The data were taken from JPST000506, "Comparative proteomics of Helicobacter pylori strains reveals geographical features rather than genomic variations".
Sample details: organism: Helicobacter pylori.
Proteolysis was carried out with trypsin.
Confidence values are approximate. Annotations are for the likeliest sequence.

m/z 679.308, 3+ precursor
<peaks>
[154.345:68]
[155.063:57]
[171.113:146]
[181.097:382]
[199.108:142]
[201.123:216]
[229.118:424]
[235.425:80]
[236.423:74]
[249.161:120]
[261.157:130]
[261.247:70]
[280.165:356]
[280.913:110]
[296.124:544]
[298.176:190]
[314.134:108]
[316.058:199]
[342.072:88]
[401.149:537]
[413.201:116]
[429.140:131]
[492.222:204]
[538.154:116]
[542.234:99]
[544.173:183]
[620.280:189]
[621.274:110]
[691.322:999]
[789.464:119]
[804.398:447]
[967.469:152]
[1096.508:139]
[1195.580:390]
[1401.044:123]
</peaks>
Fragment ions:
- y2+ +NK, 261.157
- y4+ +C[Carbamidomethyl]A, 492.222
- y5+ +Q, 620.280
- y6+ +A, 691.322
- y7+ +I, 804.398
- y8+ +Y, 967.469
- y9+ +E, 1096.508
- y10+ +V, 1195.580
- b3+ +C[Pyro-carbamidomethyl]GD, 316.058
- b4+ +I, 429.140
- b5+ +D, 544.173
- a4+, 401.149
- int PT-CO, 171.113
- int PT-H2O, 181.097
- int PT, 199.108
- int TV, 201.123
- int DI, 229.118
- int PTV-H2O, 280.165
- int DPT-H2O, 296.124
- int PTV, 298.176
- int DPT, 314.134
- int DPTV, 413.201
Assignment: C[Pyro-carbamidomethyl]GDIDPTVVEYIAQC[Carbamidomethyl]ANK [medium]